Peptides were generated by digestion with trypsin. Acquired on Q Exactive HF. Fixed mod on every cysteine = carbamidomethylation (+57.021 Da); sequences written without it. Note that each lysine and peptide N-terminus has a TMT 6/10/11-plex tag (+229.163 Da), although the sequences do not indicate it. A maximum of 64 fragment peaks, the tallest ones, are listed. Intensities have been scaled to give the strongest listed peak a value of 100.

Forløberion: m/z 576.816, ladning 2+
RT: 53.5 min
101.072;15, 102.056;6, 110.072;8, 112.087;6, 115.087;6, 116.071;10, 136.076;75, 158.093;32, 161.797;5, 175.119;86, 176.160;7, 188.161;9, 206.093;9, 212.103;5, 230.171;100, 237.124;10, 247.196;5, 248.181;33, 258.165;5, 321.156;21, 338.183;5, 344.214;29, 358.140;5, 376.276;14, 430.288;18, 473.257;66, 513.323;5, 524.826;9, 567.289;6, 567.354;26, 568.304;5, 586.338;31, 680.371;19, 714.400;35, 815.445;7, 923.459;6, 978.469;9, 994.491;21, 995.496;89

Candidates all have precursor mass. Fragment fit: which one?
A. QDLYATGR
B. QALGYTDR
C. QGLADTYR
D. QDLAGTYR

QDLAGTYR, listed as D. The matched b and y ions number 5 for A, 1 for B, 4 for C and 8 for D.

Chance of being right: 0.95
Annotated peaks:
175.119 → y(1)
338.183 → y(2)
567.289 → y(5)
680.371 → y(6)
473.257 → b(2)
586.338 → b(3)
714.400 → b(5)
815.445 → b(6)
158.093 → y(1)-NH3
321.156 → y(2)-NH3
568.304 → parent-NH3²⁺
101.072 → imm Q
112.087 → imm R-NH3
136.076 → imm Y
230.171 → tag ion